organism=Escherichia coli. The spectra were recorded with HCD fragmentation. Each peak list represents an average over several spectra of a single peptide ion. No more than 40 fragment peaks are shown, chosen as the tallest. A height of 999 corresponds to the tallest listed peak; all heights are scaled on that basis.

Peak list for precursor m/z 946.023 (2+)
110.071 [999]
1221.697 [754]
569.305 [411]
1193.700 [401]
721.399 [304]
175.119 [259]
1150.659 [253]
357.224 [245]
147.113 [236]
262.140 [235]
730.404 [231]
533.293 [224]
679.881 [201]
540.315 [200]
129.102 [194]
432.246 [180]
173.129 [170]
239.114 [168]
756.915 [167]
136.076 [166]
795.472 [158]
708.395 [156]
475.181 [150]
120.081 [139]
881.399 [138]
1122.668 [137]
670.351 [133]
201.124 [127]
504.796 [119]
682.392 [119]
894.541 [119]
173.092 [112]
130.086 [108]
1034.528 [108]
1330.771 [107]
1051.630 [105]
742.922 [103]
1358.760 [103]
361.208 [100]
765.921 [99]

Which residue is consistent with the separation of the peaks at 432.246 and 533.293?
They sit 101.047 apart, and that matches threonine (T) (residue mass 101.048).

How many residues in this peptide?
18 residues in total.

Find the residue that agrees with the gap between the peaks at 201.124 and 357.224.
Peak-to-peak difference 156.100; matches arginine (R), residue mass 156.101.

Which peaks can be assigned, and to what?
* 110.071 = imm H
* 129.102 = y1-H2O
* 130.086 = y1-NH3
* 147.113 = y1
* 173.092 = int. TA
* 173.129 = a2
* 201.124 = b2
* 239.114 = int. HT
* 262.140 = y2
* 357.224 = b3
* 361.208 = y3
* 432.246 = y4
* 504.796 = b9²⁺
* 533.293 = y5
* 540.315 = b10²⁺
* 569.305 = b5
* 670.351 = y6
* 679.881 = b13²⁺
* 682.392 = b6
* 721.399 = b14-H2O²⁺
* 730.404 = b14²⁺
* 756.915 = b15-H2O²⁺
* 765.921 = b15²⁺
* 795.472 = b7
* 894.541 = b8
* 1122.668 = a11
* 1150.659 = b11
* 1193.700 = a12
* 1221.697 = b12
* 1330.771 = a13
* 1358.760 = b13

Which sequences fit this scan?
SIRPDIIVNAAAHTAVDK
Match confidence: 0.99

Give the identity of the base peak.
For m/z 110.071, the assignment is imm H: the immonium ion of histidine.